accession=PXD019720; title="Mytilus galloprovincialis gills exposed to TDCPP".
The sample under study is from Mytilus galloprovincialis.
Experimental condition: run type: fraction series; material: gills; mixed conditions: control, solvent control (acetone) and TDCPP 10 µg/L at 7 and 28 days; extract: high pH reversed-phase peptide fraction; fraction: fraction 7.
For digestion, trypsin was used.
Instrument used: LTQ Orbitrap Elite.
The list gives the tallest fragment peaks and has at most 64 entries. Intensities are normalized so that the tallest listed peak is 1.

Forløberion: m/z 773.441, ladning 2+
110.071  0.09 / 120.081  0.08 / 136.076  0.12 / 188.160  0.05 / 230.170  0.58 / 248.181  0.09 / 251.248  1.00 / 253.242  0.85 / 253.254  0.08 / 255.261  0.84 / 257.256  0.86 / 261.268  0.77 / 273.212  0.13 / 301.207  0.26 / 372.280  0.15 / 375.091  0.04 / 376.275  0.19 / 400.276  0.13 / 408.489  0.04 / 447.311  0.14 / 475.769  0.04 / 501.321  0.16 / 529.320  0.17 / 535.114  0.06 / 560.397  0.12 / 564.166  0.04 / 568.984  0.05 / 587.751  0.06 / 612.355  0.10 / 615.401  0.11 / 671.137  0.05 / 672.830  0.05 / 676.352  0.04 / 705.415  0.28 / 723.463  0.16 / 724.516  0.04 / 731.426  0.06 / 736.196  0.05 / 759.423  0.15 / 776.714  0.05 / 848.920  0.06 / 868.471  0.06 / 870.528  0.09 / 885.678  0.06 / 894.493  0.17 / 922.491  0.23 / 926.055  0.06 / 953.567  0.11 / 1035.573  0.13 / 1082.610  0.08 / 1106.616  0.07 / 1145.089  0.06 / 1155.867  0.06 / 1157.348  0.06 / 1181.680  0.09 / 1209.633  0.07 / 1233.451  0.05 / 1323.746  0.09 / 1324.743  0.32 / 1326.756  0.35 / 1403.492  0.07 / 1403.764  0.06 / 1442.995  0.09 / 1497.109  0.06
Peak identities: 230.170 [tag ion]; 301.207 [b1]; 922.491 [b6-CH4SO]; 376.275 [y1]; 529.320 [b3]; 501.321 [a3]; 723.463 [y4]; 372.280 [a2]; 759.423 [b5-CH4SO]; 447.311 [y2]; 1035.573 [b7-CH4SO]; 400.276 [b2]; 273.212 [a1]; 136.076 [imm Y]; 560.397 [y3]; 953.567 [y6-CH4SO]; 612.355 [b4-CH4SO]; 870.528 [y5]; 1181.680 [y8-CH4SO]; 1082.610 [y7-CH4SO]; 120.081 [imm F]; 676.352 [b4]
Putative peptide: (tmt)-AVEM(ox)FYLAK(tmt) - 99%
Cleavages seen: 8 of 8